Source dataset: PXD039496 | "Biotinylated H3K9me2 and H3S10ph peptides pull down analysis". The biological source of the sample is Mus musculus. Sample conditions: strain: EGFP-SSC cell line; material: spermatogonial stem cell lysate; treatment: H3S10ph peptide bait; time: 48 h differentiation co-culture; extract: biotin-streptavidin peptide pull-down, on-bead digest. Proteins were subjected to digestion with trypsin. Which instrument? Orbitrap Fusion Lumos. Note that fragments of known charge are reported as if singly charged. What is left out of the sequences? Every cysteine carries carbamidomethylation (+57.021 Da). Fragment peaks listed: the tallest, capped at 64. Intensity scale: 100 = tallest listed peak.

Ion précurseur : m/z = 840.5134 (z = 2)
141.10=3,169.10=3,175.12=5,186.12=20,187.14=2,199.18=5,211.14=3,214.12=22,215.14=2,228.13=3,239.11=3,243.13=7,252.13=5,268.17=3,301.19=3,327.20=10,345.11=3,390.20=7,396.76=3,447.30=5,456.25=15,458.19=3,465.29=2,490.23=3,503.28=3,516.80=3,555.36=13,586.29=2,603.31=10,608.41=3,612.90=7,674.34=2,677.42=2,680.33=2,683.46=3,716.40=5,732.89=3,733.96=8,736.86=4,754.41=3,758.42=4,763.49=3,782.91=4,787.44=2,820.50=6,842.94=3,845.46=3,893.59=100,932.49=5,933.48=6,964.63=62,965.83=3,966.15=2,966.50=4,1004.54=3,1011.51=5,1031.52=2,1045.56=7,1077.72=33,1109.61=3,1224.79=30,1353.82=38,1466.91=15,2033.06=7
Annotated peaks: 175.12 [y1], 555.36 [y5], 683.46 [y6], 893.59 [y8], 447.30 [y8++], 964.63 [y9], 1077.72 [y10], 1224.79 [y11], 612.90 [y11++], 1353.82 [y12], 677.42 [y12++], 1466.91 [y13], 733.96 [y13++], 214.12 [b2], 327.20 [b3], 456.25 [b4], 603.31 [b5], 716.40 [b6], 787.44 [b7], 586.29 [b5-NH3], 186.12 [a2], 141.10 [int. AP-CO], 169.10 [int. AP], 211.14 [int. PL], 215.14 [int. IE-CO], 243.13 [int. IE], 268.17 [int. PVA], 390.20 [int. IEF], 503.28 [int. IEFL]
Top candidate: NVIEFLAPLKPVAIR
Certainty: confident, 99%
Modified residues: none; Elemental formula: C80H134N20O19; Theoretical neutral mass: 1679.0134 Da; Mass error: -0.7 ppm; Matched intensity: 77%; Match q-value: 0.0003; From protein: Probable RNA-binding protein 19 (Rbm19, Q8R3C6); Neutral mass: 1679.012 Da